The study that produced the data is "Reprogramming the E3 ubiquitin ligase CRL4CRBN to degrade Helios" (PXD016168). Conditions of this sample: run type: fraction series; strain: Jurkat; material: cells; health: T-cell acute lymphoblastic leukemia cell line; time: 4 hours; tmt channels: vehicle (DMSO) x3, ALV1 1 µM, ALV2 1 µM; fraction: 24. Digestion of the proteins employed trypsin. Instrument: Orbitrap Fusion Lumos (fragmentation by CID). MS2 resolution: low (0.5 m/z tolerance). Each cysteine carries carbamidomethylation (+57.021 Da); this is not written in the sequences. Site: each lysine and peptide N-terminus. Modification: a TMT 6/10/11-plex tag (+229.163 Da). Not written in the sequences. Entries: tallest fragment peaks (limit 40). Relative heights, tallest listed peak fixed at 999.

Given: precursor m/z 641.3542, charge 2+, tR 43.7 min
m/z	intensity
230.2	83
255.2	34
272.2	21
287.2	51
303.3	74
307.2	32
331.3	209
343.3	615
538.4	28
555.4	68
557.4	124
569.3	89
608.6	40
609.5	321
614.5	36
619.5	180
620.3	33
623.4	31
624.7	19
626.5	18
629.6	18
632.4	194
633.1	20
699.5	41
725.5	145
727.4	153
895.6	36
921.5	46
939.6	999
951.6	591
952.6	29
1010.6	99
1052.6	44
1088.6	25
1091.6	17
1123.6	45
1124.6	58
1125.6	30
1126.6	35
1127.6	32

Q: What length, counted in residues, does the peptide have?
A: Peptide length = 10 residues.

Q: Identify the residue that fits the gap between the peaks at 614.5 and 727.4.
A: That is a gap of 112.9, so it matches leucine or isoleucine (L/I) (residue mass 113.1).

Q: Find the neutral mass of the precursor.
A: The expression (m/z − 1.00728) × 2 evaluates to 1280.694 Da.

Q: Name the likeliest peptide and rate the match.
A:
1. TPEGLPDAPR 99%

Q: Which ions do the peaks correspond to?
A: 255.2 -> y2-NH3+, 272.2 -> y2+, 303.3 -> a1+, 331.3 -> b1+, 343.3 -> y3+, 538.4 -> y5-NH3+, 555.4 -> y5+, 557.4 -> b3+, 614.5 -> b4+, 632.4 -> p-H2O++, 699.5 -> a5+, 725.5 -> y7+, 727.4 -> b5+, 921.5 -> b7-H2O+, 939.6 -> b7+, 951.6 -> y9+, 952.6 -> y9+ iso1, 1010.6 -> b8+

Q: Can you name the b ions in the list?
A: b1, b3, b4, b5, b7 and b8.

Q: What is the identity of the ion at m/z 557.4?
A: m/z 557.4 is identified as b3+, representing the first 3 residues (TPE), charge 1+.